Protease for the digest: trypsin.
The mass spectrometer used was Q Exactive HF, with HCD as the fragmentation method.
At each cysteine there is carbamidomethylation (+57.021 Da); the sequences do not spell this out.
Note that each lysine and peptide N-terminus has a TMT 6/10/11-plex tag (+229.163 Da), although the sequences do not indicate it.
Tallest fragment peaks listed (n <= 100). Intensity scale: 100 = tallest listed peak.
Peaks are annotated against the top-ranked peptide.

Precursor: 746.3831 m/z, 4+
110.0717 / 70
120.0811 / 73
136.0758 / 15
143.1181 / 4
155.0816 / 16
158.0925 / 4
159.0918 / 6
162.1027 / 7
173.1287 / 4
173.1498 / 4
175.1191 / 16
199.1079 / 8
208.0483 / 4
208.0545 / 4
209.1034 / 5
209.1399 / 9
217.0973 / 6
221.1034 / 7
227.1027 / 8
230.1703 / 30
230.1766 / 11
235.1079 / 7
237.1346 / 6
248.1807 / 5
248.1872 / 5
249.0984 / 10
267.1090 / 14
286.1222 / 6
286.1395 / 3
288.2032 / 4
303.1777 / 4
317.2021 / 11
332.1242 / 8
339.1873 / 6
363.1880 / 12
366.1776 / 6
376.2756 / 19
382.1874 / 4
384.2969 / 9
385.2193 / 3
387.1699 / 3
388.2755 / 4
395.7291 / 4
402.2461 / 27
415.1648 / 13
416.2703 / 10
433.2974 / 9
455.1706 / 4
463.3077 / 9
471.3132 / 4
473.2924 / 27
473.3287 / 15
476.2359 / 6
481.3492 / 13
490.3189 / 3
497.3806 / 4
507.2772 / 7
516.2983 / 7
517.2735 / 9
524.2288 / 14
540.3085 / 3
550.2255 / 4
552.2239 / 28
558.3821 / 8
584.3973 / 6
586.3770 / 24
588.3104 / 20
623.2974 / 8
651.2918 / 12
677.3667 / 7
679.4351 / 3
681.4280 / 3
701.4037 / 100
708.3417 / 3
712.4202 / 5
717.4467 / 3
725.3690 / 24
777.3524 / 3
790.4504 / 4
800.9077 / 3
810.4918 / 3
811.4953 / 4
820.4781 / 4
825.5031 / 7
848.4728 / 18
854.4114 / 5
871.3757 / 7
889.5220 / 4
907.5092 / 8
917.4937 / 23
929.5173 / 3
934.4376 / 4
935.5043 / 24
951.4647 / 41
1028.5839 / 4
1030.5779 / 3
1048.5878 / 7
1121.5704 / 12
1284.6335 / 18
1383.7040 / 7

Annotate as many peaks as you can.
175.12 (y1) | 288.20 (y2) | 402.25 (y3) | 517.27 (y4) | 588.31 (y5) | 725.37 (y6) | 363.19 (y6²⁺) | 854.41 (y7) | 951.46 (y8) | 476.24 (y8²⁺) | 1121.57 (y10) | 1284.63 (y11) | 1383.70 (y12) | 317.20 (b1) | 416.27 (b2) | 473.29 (b3) | 586.38 (b4) | 701.40 (b5) | 848.47 (b6) | 935.50 (b7) | 1048.59 (b8) | 158.09 (y1-NH3) | 385.22 (y3-NH3) | 708.34 (y6-NH3) | 934.44 (y8-NH3) | 917.49 (b7-H2O) | 1030.58 (b8-H2O) | 388.28 (a2) | 558.38 (a4) | 820.48 (a6) | 907.51 (a7) | 155.08 (int PG) | 199.11 (int PE-CO) | 209.10 (int HA) | 209.14 (int HV-CO) | 217.10 (int FS-H2O) | 227.10 (int PE) | 235.11 (int FS) | 237.13 (int HV) | 249.10 (int EH-H2O) | 267.11 (int EH) | 286.12 (int PGM) | 286.14 (int GLD) | 366.18 (int EHV) | 415.16 (int PGME) | 455.17 (int GMEH) | 550.23 (int PEHAD) | 552.22 (int PGMEH) | 651.29 (int PGMEHV) | 110.07 (immonium H) | 120.08 (immonium F) | 136.08 (immonium Y) | 230.17 (intact tag)

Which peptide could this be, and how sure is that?
SVGLDFSLPGMEHVYGIPEHADNLR
Probability: 0.99
Runners-up: none close

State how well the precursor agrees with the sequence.
Computed m/z 746.3800, giving +4.2 ppm error.

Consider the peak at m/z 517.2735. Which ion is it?
That peak, m/z 517.2735, is y4: the last 4 residues (DNLR), charge 1+.